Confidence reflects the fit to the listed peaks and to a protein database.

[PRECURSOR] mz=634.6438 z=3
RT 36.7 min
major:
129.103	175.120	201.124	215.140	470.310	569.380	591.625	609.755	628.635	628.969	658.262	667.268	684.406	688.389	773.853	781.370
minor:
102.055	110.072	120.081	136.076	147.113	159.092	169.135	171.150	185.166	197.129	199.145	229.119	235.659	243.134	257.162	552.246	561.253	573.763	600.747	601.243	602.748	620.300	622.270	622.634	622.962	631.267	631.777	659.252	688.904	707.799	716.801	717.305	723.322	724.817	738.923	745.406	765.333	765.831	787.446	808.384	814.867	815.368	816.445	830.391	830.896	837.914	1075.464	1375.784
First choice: ELLTSYGFPGDDVPVVR, carrying a potassium ion in place of a proton (+37.956 Da) at an undetermined site - 40%
Neutral mass: 1900.910 Da
Assigned peaks: 102.055 a1; 120.081 immonium F; 136.076 immonium Y; 169.135 internal-VP-CO; 171.150 internal-VV-CO; 175.120 y1; 197.129 internal-VP; 199.145 internal-VV; 215.140 a2; 235.659 y4++; 243.134 b2; 257.162 y2-NH3; 470.310 y4; 561.253 y10-NH3++; 569.380 y5; 591.625 y16+++; 628.635 precursor-H2O+++; 628.969 precursor-NH3+++; 684.406 y6; 723.322 y13++; 765.333 y14-NH3++; 765.831 y14-NH3++ isotope; 773.853 y14++; 830.391 y15++; 830.896 y15++ isotope

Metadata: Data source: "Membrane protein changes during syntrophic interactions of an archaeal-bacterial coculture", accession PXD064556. Species in the dataset: Nitratidesulfovibrio vulgaris str. Hildenborough and Methanococcus maripaludis S2. Sample conditions: material: whole cells; medium: CCMA medium, anaerobic, 37 °C; time: stationary phase. enzyme=trypsin. Mass spectrometer Orbitrap Exploris 480, fragmentation HCD.